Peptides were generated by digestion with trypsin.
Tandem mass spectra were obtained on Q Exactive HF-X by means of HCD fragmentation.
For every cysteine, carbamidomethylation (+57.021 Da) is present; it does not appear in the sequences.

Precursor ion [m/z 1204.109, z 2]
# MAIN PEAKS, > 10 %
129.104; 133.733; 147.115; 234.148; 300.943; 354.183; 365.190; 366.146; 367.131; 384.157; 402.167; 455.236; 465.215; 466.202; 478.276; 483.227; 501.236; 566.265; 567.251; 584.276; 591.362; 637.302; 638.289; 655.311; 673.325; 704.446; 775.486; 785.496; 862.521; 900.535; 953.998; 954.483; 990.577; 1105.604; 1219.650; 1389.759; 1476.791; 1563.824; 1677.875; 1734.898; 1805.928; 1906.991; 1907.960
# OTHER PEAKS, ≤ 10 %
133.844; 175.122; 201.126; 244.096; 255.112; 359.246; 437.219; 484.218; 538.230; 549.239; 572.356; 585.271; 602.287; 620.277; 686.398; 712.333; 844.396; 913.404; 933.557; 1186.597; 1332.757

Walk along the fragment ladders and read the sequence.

From precursor m/z 1204.109 and charge 2+, the neutral mass comes to 2406.203 Da.

The y-ion series, read from the C-terminus, with a start of 19.018 (water plus a proton):
y1 147.115: +128.097 = K
y2 234.148: +87.033 = S
y3 365.190: +131.042 = M
y4 478.276: +113.086 = L/I
y5 591.362: +113.086 = L/I
y6 704.446: +113.084 = L/I
y7 775.486: +71.040 = A
y8 862.521: +87.035 = S
y9 933.557: +71.036 = A
y10 990.577: +57.020 = G
y11 1105.604: +115.027 = D
y12 1219.650: +114.046 = N
y14 1389.759: +170.109 = a gap (could be A + V, or G + L/I, in either order)
y15 1476.791: +87.032 = S
y16 1563.824: +87.033 = S
y17 1677.875: +114.051 = N
y18 1734.898: +57.023 = G
y19 1805.928: +71.030 = A
y20 1906.991: +101.063 = T
Going from the last y ion to the whole peptide (MH+): 500.22 = a gap of unknown composition

We read the b series from the N-terminus, starting from a proton (1.007):
b2 244.096: +243.089 = a gap (could be D + Q, or E + N, or G + W, in either order)
b4 402.167: +158.071 = a gap (could be A + S, or G + T, in either order)
b5 501.236: +99.069 = V
b6 602.287: +101.051 = T
b7 673.325: +71.038 = A
b9 844.396: +171.071 = a gap (could be G + N, in either order)

That gives [243.089][158.071]VTAGNSS[170.109]NDGASALLLMSK; these steps do not settle the rest. L = Leu or Ile.

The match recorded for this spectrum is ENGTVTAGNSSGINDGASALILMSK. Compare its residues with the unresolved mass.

Gap 243.089 -> EN (243.086)
Gap 158.071 -> GT (158.069)
Gap 170.109 -> GI (170.106)
Total: 2406.170 Da calculated, 2406.203 Da from the precursor.

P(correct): 99%
Explained peaks:
mz,ion
147.115,y1
234.148,y2
365.190,y3
478.276,y4
591.362,y5
704.446,y6
775.486,y7
862.521,y8
933.557,y9
990.577,y10
1105.604,y11
1219.650,y12
1389.759,y14
1476.791,y15
1563.824,y16
1677.875,y17
1734.898,y18
1805.928,y19
1906.991,y20
953.998,y20 2+
244.096,b2
402.167,b4
501.236,b5
602.287,b6
673.325,b7
844.396,b9
129.104,y1-H2O
384.157,b4-H2O
483.227,b5-H2O
584.276,b6-H2O
655.311,b7-H2O
712.333,b8-H2O
201.126,internal-TV